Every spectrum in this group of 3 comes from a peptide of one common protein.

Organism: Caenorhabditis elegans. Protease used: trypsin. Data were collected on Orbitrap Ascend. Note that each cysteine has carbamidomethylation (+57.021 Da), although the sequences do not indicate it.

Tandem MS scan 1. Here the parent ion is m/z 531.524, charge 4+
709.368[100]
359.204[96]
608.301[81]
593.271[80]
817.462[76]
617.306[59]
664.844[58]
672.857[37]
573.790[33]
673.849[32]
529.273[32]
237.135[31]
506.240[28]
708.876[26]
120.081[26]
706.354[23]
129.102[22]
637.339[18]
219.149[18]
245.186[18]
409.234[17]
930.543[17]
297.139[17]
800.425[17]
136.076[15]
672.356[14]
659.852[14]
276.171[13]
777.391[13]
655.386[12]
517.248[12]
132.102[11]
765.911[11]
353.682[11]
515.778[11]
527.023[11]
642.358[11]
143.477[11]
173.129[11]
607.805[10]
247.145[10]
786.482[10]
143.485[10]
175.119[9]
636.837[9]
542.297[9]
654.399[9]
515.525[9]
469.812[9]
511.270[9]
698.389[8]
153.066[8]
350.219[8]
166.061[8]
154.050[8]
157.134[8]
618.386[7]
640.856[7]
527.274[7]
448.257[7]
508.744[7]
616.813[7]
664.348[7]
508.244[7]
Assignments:
* 175.119 = y1
* 359.204 = y3
* 506.240 = y4
* 593.271 = y5
* 297.139 = y5++
* 706.354 = y6
* 353.682 = y6++
* 777.391 = y7
* 237.135 = b2
* 350.219 = b3
* 517.248 = b9++
* 573.790 = b10++
* 617.306 = b11++
* 673.849 = b12++
* 709.368 = b13++
* 765.911 = b14++
* 529.273 = y5-CH4SO
* 642.358 = y6-CH4SO
* 508.244 = b9-H2O++
* 608.301 = b11-H2O++
* 664.844 = b12-H2O++
* 800.425 = b15-H2O++
* 515.525 = precursor-CH4SO++++
* 527.023 = precursor-H2O++++
* 508.744 = b9-H2O++ iso1
* 515.778 = precursor-CH4SO++++ iso1
* 527.274 = precursor-H2O++++ iso1
Proposed sequence: VHIN(deam)GCHTLLSLALSM(ox)PSR
Confidence: 90%

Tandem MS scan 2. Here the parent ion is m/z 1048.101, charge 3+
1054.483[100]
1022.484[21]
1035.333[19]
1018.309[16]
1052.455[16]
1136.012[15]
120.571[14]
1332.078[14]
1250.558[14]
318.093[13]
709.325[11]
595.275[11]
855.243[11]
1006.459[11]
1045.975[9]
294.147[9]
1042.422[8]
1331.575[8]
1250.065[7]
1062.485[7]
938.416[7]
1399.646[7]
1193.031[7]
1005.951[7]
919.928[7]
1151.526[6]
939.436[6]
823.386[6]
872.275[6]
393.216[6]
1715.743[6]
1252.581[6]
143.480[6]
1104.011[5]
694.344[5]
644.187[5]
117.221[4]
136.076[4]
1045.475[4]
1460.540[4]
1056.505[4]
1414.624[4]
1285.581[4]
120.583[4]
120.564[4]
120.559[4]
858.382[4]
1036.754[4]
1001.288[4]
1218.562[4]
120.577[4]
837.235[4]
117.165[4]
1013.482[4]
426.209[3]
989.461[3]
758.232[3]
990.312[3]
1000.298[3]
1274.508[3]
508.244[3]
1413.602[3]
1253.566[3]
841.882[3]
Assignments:
* 294.147 = y2
* 393.216 = y3
* 508.244 = y4
* 595.275 = y5
* 694.344 = y6
* 823.386 = y7
* 938.416 = y8
* 1052.455 = y9
* 1151.526 = y10
* 1252.581 = y11
* 1399.646 = y12
* 841.882 = y15++
* 919.928 = y16++
* 1005.951 = y18++
* 1054.483 = y19++
* 1136.012 = y20++
* 1193.031 = y21++
* 1250.065 = y22++
* 1331.575 = y23++
* 318.093 = b3
* 644.187 = b5
* 758.232 = b6
* 872.275 = b7
* 1035.333 = b8
* 1460.540 = b12
* 1274.508 = b22++
* 1022.484 = y19-CH4SO++
* 1045.475 = y19-H2O++
* 1045.975 = y19-NH3++
* 1104.011 = y20-CH4SO++
* 855.243 = b7-NH3
* 1018.309 = b8-NH3
* 1042.422 = precursor-NH3+++
* 426.209 = PGDR internal
* 136.076 = Y immonium
* 1006.459 = y18++ iso1
* 1250.558 = y22++ iso1
* 1332.078 = y23++ iso1
Proposed sequence: SDDYM(diox)NNYPGDRPADFTVNDEVSDVM(ox)K
Confidence: 90%

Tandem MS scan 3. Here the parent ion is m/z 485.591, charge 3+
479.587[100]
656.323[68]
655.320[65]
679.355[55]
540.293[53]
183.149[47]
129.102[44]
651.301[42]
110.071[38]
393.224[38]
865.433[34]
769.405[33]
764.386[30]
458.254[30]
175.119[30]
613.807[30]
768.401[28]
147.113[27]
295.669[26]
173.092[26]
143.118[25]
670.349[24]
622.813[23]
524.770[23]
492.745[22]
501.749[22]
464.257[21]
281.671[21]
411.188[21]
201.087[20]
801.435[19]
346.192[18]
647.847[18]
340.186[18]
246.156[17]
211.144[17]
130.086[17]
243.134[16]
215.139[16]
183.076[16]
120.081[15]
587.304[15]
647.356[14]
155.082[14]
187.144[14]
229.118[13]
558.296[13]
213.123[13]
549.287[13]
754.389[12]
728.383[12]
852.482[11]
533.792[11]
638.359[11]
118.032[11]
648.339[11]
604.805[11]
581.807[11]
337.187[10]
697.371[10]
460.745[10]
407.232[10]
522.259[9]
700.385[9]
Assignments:
* 147.113 = y1
* 407.232 = y3
* 522.259 = y4
* 651.301 = y5
* 764.386 = y6
* 865.433 = y7
* 501.749 = y8++
* 558.296 = y9++
* 622.813 = y10++
* 679.355 = y11++
* 211.144 = b2
* 340.186 = b3
* 295.669 = b5++
* 346.192 = b6++
* 524.770 = b9++
* 129.102 = y1-H2O
* 130.086 = y1-NH3
* 587.304 = y5-CH4SO
* 700.385 = y6-CH4SO
* 801.435 = y7-CH4SO
* 492.745 = y8-H2O++
* 549.287 = y9-H2O++
* 613.807 = y10-H2O++
* 647.356 = y11-CH4SO++
* 670.349 = y11-H2O++
* 337.187 = b6-H2O++
* 458.254 = b8-H2O++
* 183.149 = a2
* 464.257 = precursor-CH4SO+++
* 479.587 = precursor-H2O+++
* 187.144 = TI-CO internal
* 215.139 = TI internal
* 243.134 = LE internal
* 110.071 = H immonium
Proposed sequence: PLEIHTIEDM(ox)IK
Confidence: 99%

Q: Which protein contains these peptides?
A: Condensin complex subunit dpy-26 (dpy-26, G5EGE9).

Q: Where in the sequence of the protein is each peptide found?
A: PLEIHTIEDMIK (78-89), SDDYMNNYPGDRPADFTVNDEVSDVMK (583-609), VHINGCHTLLSLALSMPSR (1124-1142).

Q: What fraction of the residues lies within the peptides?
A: The covered part amounts to 58 of 1263 residues (5%).